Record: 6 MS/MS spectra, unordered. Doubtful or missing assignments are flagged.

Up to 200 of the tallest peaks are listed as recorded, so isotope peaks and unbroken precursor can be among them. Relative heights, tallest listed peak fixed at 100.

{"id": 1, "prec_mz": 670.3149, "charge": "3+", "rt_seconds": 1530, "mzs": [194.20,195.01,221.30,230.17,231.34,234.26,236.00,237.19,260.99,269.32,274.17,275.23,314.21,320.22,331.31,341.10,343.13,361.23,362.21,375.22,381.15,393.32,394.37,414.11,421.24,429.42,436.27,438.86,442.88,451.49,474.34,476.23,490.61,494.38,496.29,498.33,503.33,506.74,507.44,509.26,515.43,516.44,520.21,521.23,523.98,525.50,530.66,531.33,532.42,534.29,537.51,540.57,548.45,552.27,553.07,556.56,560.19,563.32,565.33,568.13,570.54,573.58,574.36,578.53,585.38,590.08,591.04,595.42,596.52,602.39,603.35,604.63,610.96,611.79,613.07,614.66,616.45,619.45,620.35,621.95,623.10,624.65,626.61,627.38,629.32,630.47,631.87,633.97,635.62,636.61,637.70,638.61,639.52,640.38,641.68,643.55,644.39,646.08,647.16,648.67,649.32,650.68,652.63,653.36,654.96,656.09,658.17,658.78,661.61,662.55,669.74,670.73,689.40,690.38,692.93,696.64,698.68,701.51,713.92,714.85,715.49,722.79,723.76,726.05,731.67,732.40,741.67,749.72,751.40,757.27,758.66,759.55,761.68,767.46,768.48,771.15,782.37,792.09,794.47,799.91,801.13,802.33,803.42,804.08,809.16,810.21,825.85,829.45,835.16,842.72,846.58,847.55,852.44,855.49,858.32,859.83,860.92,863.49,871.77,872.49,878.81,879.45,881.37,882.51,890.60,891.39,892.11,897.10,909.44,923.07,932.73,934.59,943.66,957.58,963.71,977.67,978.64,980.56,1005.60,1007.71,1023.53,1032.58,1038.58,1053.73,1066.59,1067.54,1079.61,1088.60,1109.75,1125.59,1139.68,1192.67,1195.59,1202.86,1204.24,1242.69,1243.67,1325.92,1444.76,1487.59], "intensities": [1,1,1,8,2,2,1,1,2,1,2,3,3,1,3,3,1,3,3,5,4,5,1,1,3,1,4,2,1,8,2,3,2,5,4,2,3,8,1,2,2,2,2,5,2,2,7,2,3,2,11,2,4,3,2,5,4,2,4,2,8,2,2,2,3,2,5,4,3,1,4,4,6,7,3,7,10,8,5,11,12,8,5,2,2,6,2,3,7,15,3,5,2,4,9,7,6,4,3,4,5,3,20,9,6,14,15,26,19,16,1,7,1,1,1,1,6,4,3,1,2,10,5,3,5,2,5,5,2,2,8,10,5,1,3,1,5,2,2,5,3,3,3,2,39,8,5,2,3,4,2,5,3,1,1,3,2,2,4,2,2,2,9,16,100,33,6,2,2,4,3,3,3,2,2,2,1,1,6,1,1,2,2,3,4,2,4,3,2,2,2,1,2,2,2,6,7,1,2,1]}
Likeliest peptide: TKYTATTPDEVHSE[Methyl]C[Carbamidomethyl]QK - very low
Assigned peaks:
b2: 230.17
y2: 275.23
b3: 393.32
b3 13C: 394.37
y7²⁺: 451.49
b4: 494.38
y8-H2O²⁺: 506.74
b5: 565.33
y10²⁺ or b16³⁺: 621.95
y16³⁺: 636.61
y12²⁺: 722.79
y6: 802.33
y14²⁺: 809.16
y15-H2O²⁺: 881.37
y15²⁺: 890.60
y10: 1242.69

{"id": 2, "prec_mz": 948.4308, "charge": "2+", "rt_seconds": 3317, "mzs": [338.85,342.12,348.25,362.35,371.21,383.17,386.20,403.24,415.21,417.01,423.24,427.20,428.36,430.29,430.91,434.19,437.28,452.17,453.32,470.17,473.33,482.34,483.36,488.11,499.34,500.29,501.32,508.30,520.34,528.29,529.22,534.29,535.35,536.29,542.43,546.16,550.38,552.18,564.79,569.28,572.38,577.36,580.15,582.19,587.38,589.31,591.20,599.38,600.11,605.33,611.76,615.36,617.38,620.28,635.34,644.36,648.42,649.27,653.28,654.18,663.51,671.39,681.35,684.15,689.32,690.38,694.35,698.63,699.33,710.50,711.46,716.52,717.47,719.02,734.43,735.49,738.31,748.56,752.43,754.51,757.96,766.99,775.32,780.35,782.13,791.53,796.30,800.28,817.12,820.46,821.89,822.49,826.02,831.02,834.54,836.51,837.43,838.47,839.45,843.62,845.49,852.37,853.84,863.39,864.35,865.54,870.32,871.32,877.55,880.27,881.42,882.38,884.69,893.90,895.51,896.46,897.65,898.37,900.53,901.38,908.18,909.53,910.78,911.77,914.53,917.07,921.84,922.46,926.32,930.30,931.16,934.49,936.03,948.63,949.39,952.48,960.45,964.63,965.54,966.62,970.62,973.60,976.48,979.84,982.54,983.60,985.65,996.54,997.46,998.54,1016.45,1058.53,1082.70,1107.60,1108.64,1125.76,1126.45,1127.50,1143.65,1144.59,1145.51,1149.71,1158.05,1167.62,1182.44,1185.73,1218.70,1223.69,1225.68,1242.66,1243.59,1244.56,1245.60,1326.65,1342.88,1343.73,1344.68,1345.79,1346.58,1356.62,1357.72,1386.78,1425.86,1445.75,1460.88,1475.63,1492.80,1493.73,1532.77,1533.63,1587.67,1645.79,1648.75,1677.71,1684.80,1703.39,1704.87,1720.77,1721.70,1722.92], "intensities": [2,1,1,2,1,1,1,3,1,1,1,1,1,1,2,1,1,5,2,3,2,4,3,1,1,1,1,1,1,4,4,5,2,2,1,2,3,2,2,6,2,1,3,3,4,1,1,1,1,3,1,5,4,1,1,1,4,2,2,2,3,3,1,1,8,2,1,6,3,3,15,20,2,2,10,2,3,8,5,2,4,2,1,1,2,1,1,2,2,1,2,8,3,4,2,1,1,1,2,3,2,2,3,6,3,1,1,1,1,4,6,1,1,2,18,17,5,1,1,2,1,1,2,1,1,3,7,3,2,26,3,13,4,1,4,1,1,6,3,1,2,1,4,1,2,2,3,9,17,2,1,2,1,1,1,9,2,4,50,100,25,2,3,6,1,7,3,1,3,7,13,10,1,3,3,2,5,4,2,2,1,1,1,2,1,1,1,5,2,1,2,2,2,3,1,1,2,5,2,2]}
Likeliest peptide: FSESTTVFTGQ[Deamidated]C[Carbamidomethyl]FIDR - moderate
Assigned peaks:
y3: 403.24
b5-H2O: 534.29
b5-H2O 13C: 535.35
y4: 550.38
b5: 552.18
y5: 710.50
b7-H2O: 734.43
b7-H2O 13C: 735.49
b7: 752.43
y6-NH3 or y14-H2O²⁺: 822.49
y6: 839.45
b8-H2O: 881.42
b8-H2O 13C: 882.38
y8: 997.46
y8 13C: 998.54
y9-H2O: 1126.45
y9-NH3: 1127.50
y9: 1144.59
y9 13C: 1145.51
y10-H2O: 1225.68
y10: 1243.59
y10 13C: 1244.56
y11-H2O: 1326.65
y11: 1344.68
y11 13C: 1345.79
y12: 1445.75
b13: 1493.73
y13: 1532.77
y13 13C: 1533.63

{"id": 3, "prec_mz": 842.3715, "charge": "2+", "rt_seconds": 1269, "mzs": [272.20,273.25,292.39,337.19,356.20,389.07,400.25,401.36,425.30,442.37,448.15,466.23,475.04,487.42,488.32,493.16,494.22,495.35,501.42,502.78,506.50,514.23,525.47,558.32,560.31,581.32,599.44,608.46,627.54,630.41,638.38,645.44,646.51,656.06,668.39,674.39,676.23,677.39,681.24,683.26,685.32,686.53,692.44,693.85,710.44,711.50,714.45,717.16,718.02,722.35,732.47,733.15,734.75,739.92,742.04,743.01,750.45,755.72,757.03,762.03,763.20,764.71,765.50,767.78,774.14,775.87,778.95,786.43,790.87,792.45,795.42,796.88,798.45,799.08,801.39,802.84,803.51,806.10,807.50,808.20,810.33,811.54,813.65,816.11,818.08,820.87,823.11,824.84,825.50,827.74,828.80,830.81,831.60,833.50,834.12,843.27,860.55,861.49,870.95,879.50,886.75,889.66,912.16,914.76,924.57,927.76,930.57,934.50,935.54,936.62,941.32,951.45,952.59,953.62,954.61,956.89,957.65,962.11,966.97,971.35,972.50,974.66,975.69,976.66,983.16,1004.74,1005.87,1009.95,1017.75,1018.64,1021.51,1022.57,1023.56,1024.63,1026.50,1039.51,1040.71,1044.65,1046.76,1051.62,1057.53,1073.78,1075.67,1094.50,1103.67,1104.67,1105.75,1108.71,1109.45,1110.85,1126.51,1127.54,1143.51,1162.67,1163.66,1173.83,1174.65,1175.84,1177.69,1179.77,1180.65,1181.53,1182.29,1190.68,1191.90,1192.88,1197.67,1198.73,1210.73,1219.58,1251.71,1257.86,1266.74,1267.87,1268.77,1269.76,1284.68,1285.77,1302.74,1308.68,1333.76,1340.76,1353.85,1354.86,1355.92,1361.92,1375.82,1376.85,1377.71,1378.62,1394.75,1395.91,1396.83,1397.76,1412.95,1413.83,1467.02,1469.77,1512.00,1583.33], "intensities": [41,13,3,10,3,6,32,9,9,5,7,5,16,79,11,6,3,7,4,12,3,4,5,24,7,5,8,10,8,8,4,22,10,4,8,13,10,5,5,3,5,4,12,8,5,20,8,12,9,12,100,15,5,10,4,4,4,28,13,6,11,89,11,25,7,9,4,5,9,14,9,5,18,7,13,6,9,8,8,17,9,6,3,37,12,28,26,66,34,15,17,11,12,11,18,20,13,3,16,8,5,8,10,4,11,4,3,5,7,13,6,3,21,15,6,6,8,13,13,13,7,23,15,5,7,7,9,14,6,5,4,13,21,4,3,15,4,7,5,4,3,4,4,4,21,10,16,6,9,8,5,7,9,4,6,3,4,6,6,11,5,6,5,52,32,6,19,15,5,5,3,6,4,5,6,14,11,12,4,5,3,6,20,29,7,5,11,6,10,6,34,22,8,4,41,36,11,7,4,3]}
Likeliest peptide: GVC[Propionamide]YSENQSSASQPR - high
Bonds covered: 12 of 14
Residues whose order the peaks leave open: G1-V2, P14-R15
Assigned peaks:
y2: 272.20
y3: 400.25
y3 13C: 401.36
y4: 487.42
y4 13C: 488.32
y5: 558.32
b5: 581.32
y6: 645.44
y6 13C: 646.51
b6-H2O: 692.44
b6: 710.44
y7-H2O: 714.45
y7: 732.47
y13²⁺: 764.71
b7-NH3: 807.50
prec-H2O²⁺: 833.50
y8: 860.55
y8 13C: 861.49
b8-H2O: 934.50
b8-NH3: 935.54
b8: 952.59
b8 13C: 953.62
y9: 974.66
y9 13C: 975.69
b9-H2O: 1021.51
b9-NH3: 1022.57
b9: 1039.51
y10: 1103.67
y10 13C: 1104.67
b10-NH3: 1109.45
b10: 1126.51
y11: 1190.68
b11: 1197.67
b11 13C: 1198.73
b12: 1284.68
y12: 1353.85
b13-H2O: 1394.75
b13-H2O 13C: 1395.91

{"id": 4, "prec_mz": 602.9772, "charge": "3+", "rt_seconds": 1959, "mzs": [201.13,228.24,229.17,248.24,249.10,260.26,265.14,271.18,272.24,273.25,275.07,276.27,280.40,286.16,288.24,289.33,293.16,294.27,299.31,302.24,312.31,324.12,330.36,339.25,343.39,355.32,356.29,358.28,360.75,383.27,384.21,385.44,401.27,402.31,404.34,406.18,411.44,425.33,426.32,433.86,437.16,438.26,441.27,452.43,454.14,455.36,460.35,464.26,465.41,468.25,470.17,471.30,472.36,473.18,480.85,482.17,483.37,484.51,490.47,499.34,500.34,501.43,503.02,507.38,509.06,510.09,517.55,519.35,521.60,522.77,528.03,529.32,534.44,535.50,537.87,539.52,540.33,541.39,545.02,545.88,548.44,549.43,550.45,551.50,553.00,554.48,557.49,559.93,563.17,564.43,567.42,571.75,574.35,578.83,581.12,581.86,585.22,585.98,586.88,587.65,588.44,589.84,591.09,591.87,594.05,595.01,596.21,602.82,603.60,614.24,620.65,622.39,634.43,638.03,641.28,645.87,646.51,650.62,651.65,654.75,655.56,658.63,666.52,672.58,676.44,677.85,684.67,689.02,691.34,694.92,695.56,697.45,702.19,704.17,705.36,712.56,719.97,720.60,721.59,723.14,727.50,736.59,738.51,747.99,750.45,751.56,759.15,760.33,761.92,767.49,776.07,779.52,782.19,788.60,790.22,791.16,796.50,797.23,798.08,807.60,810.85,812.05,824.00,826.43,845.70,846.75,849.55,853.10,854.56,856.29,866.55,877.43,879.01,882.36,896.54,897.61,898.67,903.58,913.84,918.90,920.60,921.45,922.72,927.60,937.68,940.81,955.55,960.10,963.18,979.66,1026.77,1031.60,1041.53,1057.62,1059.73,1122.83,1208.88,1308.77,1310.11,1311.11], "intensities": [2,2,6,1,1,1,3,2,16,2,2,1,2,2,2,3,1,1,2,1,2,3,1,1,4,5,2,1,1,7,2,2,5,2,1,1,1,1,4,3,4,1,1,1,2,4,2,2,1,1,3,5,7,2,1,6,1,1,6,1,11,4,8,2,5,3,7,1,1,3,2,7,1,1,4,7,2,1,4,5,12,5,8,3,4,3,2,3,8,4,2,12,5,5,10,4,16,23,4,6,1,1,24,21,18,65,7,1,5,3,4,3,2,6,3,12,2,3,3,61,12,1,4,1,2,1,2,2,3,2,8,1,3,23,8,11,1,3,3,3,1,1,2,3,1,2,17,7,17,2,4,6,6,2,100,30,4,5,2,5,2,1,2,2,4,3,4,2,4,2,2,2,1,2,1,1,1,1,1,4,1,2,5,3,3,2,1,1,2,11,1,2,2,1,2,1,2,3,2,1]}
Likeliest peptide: VEGDVVIC[Propionamide]NSPHTIPR - moderate
Assigned peaks:
b2: 229.17
y2: 272.24
y3: 385.44
b4: 401.27
b5: 500.34
b5 13C: 501.43
y9²⁺: 548.44
y11²⁺: 654.75
y12²⁺: 704.17
b7: 712.56
y6: 720.60
y14²⁺: 790.22
y7: 807.60

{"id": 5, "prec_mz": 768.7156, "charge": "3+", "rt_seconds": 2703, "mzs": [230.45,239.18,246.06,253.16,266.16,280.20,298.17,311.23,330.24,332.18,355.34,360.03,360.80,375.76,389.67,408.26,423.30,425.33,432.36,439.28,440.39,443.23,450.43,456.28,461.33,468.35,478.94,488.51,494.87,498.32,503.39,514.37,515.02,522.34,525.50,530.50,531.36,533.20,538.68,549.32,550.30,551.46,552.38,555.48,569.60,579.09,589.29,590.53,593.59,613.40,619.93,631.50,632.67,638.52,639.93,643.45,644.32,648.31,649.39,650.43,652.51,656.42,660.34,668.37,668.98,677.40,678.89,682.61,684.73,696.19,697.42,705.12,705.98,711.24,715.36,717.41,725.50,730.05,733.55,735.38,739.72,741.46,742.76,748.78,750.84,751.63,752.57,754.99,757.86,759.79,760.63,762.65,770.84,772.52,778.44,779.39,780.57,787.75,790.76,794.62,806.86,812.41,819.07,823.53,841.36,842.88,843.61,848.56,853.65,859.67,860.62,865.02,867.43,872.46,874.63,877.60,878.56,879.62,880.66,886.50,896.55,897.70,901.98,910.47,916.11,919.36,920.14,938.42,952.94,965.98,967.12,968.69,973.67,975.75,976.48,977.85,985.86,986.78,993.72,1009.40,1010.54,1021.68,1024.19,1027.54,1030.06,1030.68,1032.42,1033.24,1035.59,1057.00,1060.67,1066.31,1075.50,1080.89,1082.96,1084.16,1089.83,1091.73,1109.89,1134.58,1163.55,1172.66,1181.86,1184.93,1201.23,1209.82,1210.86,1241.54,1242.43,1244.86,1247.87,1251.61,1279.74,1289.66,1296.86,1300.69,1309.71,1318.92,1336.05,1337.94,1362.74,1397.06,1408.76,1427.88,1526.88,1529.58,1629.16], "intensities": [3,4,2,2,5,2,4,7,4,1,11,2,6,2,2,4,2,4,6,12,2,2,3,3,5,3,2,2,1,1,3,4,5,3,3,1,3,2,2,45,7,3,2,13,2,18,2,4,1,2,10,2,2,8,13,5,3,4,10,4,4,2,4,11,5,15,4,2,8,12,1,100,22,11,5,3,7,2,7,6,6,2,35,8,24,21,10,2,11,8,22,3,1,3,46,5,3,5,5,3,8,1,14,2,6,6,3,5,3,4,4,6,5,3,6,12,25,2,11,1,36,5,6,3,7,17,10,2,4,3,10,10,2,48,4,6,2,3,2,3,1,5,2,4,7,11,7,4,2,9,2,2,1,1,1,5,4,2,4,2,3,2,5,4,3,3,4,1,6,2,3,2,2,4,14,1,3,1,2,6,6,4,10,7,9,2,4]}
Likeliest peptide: GALILSNVQPSDTMVTQC[Carbamidomethyl]E[Methyl]AR - high
Bonds covered: 10 of 20
Residues whose order the peaks leave open: G1-I4, N7-Q9, S11-T13, C18-R21
Assigned peaks:
b4: 355.34
y7²⁺: 439.28
b5-H2O: 450.43
b5: 468.35
y4-H2O: 531.36
y4: 549.32
y4 13C: 550.30
b6: 555.48
b13-H2O²⁺: 639.93
y5: 677.40
y12²⁺: 705.12
y6: 778.44
y6 13C: 779.39
y7: 877.60
b17²⁺ or b9-H2O: 878.56
b9: 896.55
b9 13C: 897.70
y16²⁺: 919.36
y17²⁺: 975.75
b10: 993.72
b13: 1296.86
y12: 1408.76
b14: 1427.88
b15: 1526.88

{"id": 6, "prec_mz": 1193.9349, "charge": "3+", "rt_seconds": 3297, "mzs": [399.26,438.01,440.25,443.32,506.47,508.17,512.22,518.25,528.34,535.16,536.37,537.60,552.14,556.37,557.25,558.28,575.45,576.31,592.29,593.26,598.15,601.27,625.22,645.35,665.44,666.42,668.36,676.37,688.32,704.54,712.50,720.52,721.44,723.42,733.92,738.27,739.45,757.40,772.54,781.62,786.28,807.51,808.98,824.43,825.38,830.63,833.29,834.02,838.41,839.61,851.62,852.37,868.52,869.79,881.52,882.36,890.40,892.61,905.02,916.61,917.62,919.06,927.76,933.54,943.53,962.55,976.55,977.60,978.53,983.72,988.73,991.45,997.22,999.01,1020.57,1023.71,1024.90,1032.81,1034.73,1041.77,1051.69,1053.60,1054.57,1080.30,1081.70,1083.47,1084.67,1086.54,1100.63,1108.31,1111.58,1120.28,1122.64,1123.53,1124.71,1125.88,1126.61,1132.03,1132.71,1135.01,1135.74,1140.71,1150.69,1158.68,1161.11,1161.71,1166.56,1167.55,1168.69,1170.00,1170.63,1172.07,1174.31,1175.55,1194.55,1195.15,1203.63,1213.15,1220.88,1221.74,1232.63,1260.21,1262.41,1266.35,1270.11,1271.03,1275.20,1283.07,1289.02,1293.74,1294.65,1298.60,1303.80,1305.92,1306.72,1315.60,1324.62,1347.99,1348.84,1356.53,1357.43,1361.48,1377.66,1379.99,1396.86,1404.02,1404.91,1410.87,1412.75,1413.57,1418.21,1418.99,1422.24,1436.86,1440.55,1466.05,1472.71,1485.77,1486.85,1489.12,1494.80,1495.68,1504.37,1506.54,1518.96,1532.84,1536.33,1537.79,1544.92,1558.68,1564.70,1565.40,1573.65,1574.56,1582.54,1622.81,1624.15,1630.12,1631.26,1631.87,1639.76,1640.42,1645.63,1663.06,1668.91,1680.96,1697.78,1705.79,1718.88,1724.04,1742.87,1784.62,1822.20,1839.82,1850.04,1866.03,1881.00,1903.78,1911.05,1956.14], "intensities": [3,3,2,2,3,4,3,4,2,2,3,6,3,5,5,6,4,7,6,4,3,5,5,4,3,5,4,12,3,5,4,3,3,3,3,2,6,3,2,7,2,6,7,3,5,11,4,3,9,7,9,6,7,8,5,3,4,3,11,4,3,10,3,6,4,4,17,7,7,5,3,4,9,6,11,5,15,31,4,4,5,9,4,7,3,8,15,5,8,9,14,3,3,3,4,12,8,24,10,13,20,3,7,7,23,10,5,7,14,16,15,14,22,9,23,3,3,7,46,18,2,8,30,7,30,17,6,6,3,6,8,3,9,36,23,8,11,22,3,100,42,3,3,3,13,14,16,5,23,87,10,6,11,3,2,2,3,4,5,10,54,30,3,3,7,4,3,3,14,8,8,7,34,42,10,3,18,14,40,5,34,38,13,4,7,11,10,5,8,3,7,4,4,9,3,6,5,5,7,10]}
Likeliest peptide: GEFTGTYITAVTATSN[Deamidated]EIKESPLHGTQNTINKR - very low; or GEFTGTYITAVTATSNEIKESPLHGTQ[Deamidated]NTINKR - very low; or GEFTGTYITAVTATSNEIKESPLHGTQNTIN[Deamidated]KR - very low; or GEFTGTYITAVTATSNEIKESPLHGTQN[Deamidated]TINKR - very low
The site of the modification is ambiguous.
Assigned peaks (best match):
y31³⁺: 1132.03
y20²⁺: 1135.01
y21-H2O²⁺: 1161.11
y10: 1168.69
y21²⁺: 1170.00
y22²⁺: 1220.88
y23²⁺: 1270.11
b25²⁺: 1303.80
y24²⁺: 1305.92
y25²⁺: 1356.53
y26²⁺: 1412.75
b14: 1413.57
b27²⁺: 1418.21
y28²⁺: 1544.92
y29²⁺: 1573.65
b30²⁺: 1582.54
y30²⁺: 1624.15
b31²⁺: 1639.76
y31²⁺: 1697.78
b18-H2O: 1839.82

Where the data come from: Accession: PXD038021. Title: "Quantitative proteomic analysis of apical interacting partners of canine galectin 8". The biological material was derived from Canis lupus familiaris. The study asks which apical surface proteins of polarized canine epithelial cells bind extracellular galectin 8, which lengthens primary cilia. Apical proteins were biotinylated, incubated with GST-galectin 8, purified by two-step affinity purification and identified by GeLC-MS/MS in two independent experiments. Conditions of this sample: treatment: GST-galectin 8 pull-down; extract: apical biotinylation and two-step affinity purification. The digesting enzyme was trypsin. Acquisition: CID on LTQ Orbitrap Elite. The fragment scans are low resolution (about ±0.5 m/z).